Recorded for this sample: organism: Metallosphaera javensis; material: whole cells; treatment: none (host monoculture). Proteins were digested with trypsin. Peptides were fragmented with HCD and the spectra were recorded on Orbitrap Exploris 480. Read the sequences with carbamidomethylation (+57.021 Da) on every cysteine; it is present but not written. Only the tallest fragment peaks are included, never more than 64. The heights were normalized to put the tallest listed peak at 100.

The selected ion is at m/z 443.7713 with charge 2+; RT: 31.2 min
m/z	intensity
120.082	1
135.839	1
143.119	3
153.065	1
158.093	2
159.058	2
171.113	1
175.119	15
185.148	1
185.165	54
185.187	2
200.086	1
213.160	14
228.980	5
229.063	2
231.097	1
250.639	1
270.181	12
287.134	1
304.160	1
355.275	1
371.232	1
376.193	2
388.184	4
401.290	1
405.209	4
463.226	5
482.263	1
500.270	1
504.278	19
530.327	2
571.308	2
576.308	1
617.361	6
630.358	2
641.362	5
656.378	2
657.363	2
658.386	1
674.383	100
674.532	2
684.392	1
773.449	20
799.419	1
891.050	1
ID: LVGIVTER - 0.99
Mods: none; Molecular formula: C39H71N11O12; Theoretical neutral mass: 885.5284 Da; Mass error: -0.4 ppm; Share of listed intensity explained: 84%; Cleavages seen: 7 of 7; Residues whose order the peaks leave open: none
Peak assignments:
120.082	1	unassigned
135.839	1	unassigned
143.119	3	int. GI-CO
153.065	1	unassigned
158.093	2	y1-NH3+
159.058	2	unassigned
171.113	1	int. GI
175.119	15	y1+
185.148	1	unassigned
185.165	54	a2+
185.187	2	unassigned
200.086	1	unassigned
213.160	14	b2+
228.980	5	unassigned
229.063	2	unassigned
231.097	1	int. TE
250.639	1	unassigned
270.181	12	b3+
287.134	1	y2-NH3+
304.160	1	y2+
355.275	1	unassigned
371.232	1	unassigned
376.193	2	unassigned
388.184	4	y3-NH3+
401.290	1	unassigned
405.209	4	y3+
463.226	5	unassigned
482.263	1	unassigned
500.270	1	unassigned
504.278	19	y4+
530.327	2	unassigned
571.308	2	unassigned
576.308	1	unassigned
617.361	6	y5+
630.358	2	unassigned
641.362	5	unassigned
656.378	2	y6-H2O+
657.363	2	unassigned
658.386	1	unassigned
674.383	100	y6+
674.532	2	unassigned
684.392	1	unassigned
773.449	20	y7+
799.419	1	unassigned
891.050	1	unassigned